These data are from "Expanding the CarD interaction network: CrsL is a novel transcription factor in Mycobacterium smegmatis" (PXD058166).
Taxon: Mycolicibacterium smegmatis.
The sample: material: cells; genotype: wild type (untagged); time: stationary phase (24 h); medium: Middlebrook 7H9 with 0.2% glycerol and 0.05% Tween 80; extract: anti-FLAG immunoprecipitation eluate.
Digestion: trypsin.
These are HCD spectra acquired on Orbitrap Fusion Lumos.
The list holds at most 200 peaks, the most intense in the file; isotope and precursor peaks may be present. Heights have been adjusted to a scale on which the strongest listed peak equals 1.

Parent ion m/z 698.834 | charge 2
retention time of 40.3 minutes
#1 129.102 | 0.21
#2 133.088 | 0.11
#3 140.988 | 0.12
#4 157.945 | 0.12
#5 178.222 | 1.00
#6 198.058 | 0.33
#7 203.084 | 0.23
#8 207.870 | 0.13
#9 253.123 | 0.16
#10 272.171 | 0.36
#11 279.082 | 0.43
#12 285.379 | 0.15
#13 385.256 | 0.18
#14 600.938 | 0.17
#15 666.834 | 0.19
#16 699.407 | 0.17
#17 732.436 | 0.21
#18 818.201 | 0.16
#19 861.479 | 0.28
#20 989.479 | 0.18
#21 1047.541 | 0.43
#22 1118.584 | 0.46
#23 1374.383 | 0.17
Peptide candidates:
1) M(+15.99)MAGEEAYLLPR	50%
2) MM(+15.99)AGEEAYLLPR	50%
Peaks accounted for (best match): y2 +PR 272.171 | y3 +L 385.256 | y6 +AYL 732.436 | y7 +E 861.479 | y9 +GE 1047.541 | y10 +A 1118.584 | b2 +M(+15.99)M 279.082 | precursor-CH4SO++ 666.834 | int MA 203.084